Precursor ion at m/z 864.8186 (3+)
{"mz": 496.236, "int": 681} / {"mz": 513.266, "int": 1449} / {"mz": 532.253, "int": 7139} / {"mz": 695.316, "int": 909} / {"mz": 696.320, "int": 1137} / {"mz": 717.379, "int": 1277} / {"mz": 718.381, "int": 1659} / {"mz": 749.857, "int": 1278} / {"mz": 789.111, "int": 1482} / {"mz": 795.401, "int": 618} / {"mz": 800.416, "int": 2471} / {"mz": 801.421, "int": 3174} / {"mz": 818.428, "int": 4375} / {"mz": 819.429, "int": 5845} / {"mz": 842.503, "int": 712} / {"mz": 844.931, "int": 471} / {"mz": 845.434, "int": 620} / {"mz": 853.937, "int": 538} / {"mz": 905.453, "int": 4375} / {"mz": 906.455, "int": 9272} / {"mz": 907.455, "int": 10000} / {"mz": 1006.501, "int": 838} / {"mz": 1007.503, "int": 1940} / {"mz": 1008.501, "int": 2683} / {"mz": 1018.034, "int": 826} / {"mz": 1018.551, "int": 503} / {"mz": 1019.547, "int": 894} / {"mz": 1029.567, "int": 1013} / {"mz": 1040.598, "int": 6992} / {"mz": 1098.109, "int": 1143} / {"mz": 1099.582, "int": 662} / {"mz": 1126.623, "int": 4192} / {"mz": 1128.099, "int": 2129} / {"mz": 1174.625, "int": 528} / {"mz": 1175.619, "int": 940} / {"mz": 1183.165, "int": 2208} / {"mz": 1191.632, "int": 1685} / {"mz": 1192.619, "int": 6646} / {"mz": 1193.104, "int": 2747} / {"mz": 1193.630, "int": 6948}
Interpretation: LNLGDPDAIISTDLIN(deam)AKPVSAIIK (45%)
Ion assignments:
842.503	y16 2+
1040.598	y20 2+
1098.109	y21 2+
1126.623	y22 2+
1183.165	y23 2+
789.111	y23 3+
513.266	b5
496.236	b5-NH3
1192.619	b12-H2O
1193.630	b12-H2O M+1

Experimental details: The digest was prepared with trypsin. The peptide ions were fragmented by CID; the mass spectrometer was LTQ Orbitrap Velos.